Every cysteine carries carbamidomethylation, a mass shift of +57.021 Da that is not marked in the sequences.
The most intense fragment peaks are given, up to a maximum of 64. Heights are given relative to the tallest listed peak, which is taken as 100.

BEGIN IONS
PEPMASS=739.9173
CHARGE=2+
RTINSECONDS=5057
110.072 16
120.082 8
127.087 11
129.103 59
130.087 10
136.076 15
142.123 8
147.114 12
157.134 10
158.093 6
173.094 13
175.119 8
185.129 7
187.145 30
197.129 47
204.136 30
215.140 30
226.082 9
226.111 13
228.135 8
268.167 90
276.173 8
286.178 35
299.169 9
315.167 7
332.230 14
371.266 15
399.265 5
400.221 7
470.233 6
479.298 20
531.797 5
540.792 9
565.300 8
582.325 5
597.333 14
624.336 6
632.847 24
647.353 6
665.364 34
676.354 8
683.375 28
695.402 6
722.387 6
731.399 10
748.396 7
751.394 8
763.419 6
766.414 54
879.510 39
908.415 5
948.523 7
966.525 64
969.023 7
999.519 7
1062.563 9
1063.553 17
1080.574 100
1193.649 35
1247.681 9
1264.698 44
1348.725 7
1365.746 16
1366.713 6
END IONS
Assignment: ITALNSLTGEFKGK
ID confidence: 0.99
Alternatives: nothing close
PTMs: none; Calculated monoisotopic mass: 1477.8140 Da; Error: +4.1 ppm; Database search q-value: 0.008; Specificity: one end was not made by the enzyme; Stretches of unproven order: S6-L7, G9-E10
Matched peaks:
* 1080.574 = y_10
* 268.167 = b_3-H2O
* 966.525 = y_9
* 129.103 = y_1-H2O
* 766.414 = y_7
* 197.129 = b_2-H2O
* 1264.698 = y_12
* 286.178 = b_3
* 1193.649 = y_11
* 665.364 = y_6
* 187.145 = a_2
* 204.136 = y_2
* 215.140 = b_2
* 683.375 = y_13++
* 632.847 = y_12++
* 479.298 = y_4
* 1063.553 = y_10-NH3
* 1365.746 = y_13
* 371.266 = a_4
* 332.230 = y_3
* 597.333 = y_11++
* 173.094 = internal TA
* 147.114 = y_1
* 130.087 = y_1-NH3
* 157.134 = internal AL-CO
* 731.399 = precursor-NH3++
* 540.792 = y_10++
* 1062.563 = y_10-H2O
* 1247.681 = y_12-NH3
* 120.082 = F immonium
* 276.173 = internal FK
* 228.135 = internal LN
* 1348.725 = y_13-NH3
* 315.167 = internal LNS
* 185.129 = internal AL
* 948.523 = y_9-H2O
* 400.221 = internal TALN
* 748.396 = y_7-H2O
* 624.336 = y_12-NH3++
* 647.353 = y_6-H2O
* 582.325 = b_6-H2O
* 399.265 = b_4

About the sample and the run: The study covers Anolis carolinensis and Pogona vitticeps. Proteolysis was carried out with trypsin. Which instrument and fragmentation? Orbitrap Exploris 480 and HCD.